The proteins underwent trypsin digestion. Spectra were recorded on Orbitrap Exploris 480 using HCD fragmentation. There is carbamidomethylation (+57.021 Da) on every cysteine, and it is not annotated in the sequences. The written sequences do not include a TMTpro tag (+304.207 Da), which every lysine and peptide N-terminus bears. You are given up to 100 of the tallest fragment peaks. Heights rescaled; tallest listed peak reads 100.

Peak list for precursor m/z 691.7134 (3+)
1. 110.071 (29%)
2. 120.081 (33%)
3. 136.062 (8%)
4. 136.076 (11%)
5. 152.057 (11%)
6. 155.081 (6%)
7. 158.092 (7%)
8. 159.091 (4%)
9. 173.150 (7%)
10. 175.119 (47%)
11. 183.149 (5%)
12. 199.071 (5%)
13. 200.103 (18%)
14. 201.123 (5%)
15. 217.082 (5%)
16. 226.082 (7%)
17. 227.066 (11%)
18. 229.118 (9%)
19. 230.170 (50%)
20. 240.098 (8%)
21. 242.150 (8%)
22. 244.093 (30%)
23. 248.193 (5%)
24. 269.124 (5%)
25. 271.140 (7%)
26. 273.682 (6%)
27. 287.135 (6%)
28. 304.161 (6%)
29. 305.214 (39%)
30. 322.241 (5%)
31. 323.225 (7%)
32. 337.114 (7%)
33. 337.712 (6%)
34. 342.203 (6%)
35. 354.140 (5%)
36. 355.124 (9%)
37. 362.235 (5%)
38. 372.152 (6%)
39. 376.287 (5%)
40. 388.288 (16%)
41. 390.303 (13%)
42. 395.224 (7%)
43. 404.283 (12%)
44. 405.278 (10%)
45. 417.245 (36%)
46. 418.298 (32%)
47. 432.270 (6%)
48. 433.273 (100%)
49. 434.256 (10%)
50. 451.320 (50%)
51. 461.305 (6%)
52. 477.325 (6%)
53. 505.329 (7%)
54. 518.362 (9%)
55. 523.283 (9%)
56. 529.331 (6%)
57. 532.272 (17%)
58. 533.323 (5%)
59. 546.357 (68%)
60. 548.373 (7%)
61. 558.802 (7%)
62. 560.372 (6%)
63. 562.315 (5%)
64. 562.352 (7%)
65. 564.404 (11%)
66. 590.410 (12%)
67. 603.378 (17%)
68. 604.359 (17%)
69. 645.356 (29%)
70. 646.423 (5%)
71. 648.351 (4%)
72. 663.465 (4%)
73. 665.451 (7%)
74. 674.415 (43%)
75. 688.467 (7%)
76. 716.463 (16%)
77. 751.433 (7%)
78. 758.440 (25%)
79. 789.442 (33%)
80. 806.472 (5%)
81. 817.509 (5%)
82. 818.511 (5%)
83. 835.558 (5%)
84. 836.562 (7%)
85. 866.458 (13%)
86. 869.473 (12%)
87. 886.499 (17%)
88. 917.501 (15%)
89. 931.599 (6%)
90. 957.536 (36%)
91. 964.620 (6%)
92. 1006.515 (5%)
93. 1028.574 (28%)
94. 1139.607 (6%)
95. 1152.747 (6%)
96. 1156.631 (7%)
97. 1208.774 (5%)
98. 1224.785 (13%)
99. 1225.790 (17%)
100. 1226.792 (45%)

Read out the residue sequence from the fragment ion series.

With m/z 691.7134 and charge 3+, the precursor has a neutral mass of 2072.118 Da.

y-ion series, C-terminus onward, starting at 19.018 (water plus a proton):
y1 175.119: +156.101 = R
y2 304.161: +129.042 = E
y3 417.245: +113.084 = L/I
y4 532.272: +115.027 = D
y5 645.356: +113.084 = L/I
y6 758.440: +113.084 = L/I
y7 886.499: +128.059 = Q
y8 957.536: +71.037 = A
y9 1028.574: +71.038 = A
y10 1156.631: +128.057 = Q
Step from the last y ion to MH+: 916.49 = an unread stretch

With a proton (1.007) as the starting point, the b ladder from the N-terminus reads:
b1 433.273: +432.266 = Q with the terminal +304.21
b2 546.357: +113.084 = L/I
b3 674.415: +128.058 = Q
b4 789.442: +115.027 = D
b5 917.501: +128.059 = Q

The peptide QLQDQQAAQILDLER is the match, with a theoretical mass of 2072.119 Da. The ladders do not distinguish L from I.

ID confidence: very high
Fragment annotation: 175.119 [y1] | 304.161 [y2] | 417.245 [y3] | 532.272 [y4] | 645.356 [y5] | 758.440 [y6] | 886.499 [y7] | 957.536 [y8] | 1028.574 [y9] | 1156.631 [y10] | 433.273 [b1] | 546.357 [b2] | 674.415 [b3] | 789.442 [b4] | 917.501 [b5] | 158.092 [y1-NH3] | 287.135 [y2-NH3] | 869.473 [y7-NH3] | 1139.607 [y10-NH3] | 529.331 [b2-NH3] | 405.278 [a1] | 518.362 [a2] | 646.423 [a3] | 200.103 [int. QA] | 201.123 [int. LD-CO] | 229.118 [int. LD] | 242.150 [int. LQ] | 244.093 [int. QD] | 271.140 [int. QAA] | 342.203 [int. ILD] | 372.152 [int. QDQ] | 305.214 [tag ion]